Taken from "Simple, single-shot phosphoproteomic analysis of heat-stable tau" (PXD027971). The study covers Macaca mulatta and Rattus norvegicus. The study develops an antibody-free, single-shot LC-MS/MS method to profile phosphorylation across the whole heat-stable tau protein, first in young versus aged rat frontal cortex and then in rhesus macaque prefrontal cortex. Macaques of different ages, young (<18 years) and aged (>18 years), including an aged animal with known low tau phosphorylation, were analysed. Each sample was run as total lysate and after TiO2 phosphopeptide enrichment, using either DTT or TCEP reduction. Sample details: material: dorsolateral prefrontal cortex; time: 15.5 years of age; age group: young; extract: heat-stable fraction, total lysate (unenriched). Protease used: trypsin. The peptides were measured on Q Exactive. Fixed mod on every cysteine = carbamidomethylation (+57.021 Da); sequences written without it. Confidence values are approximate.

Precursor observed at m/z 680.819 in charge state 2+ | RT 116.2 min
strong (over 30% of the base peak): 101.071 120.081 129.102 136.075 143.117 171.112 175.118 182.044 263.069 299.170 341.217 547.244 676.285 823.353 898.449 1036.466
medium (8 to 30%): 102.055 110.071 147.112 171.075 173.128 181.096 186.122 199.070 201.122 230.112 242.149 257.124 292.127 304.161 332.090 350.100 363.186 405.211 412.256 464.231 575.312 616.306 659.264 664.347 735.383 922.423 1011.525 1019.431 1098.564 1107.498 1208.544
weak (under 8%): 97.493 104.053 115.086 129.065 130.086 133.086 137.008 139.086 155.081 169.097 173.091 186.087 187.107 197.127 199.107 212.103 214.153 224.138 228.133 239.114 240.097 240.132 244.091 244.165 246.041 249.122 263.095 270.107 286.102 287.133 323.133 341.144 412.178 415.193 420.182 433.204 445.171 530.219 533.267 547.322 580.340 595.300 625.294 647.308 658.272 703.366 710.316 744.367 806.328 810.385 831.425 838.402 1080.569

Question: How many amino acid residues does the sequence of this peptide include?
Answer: Number of residues: 12.

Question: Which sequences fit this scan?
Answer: DM(ox)SLYASLTSEK
Probability: 99%

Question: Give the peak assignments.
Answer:
* 102.055 = imm. E
* 104.053 = imm. M
* 129.102 = y1-H2O
* 130.086 = y1-NH3
* 136.075 = imm. Y
* 147.112 = y1
* 199.070 = b2-CH4SO
* 263.069 = b2
* 286.102 = b3-CH4SO
* 332.090 = b3-H2O
* 350.100 = b3
* 363.186 = y3
* 445.171 = b4-H2O
* 464.231 = y4
* 664.347 = y6
* 735.383 = y7
* 898.449 = y8
* 1011.525 = y9
* 1098.564 = y10
Likely also present: AVQLYQQTANVFENEER (3+), giving b2 171.112, y1 175.118, b3 299.170, y2 304.161, b4 412.256, y3 433.204, y4 547.244, b5 575.312, y5 676.285, y6 823.353, y7 922.423, y8 1036.466, y9 1107.498, y10 1208.544